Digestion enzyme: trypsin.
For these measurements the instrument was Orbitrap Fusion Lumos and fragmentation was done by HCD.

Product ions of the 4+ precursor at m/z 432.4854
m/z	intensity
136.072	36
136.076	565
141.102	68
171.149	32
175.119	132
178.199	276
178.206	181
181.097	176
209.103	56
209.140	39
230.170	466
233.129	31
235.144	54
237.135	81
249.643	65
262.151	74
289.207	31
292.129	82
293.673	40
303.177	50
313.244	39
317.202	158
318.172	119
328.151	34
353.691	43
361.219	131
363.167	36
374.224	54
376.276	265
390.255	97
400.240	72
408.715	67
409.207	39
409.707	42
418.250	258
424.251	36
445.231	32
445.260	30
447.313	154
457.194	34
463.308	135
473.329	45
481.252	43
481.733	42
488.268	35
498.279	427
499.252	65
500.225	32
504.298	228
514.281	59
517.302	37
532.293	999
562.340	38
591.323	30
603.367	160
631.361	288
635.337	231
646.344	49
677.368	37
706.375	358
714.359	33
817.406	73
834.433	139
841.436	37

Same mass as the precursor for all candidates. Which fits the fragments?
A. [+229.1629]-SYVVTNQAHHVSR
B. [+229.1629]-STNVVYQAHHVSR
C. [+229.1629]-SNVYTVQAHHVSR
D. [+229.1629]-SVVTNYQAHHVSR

Answer: B
The number of matched b and y ions is 11 for A, 15 for B, 11 for C and 12 for D.

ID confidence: secure
Peak annotations: 136.076: Y immonium; 175.119: y1; 209.103: int. AH; 209.140: int. HV-CO; 230.170: tag ion; 237.135: int. HV; 249.643: y4^2; 262.151: y2; 289.207: a1; 292.129: int. YQ; 317.202: b1; 318.172: y5^2; 353.691: y6^2; 361.219: y3; 363.167: int. YQA; 390.255: a2; 400.240: b2-H2O; 408.715: y7-H2O^2; 409.207: y7-NH3^2; 418.250: b2; 445.231: int. AHHV; 481.252: y4-NH3; 498.279: y4; 499.252: y8^2; 500.225: int. YQAH; 504.298: a3; 514.281: b3-H2O; 532.293: b3; 603.367: a4; 631.361: b4; 635.337: y5; 706.375: y6; 817.406: y7-NH3; 834.433: y7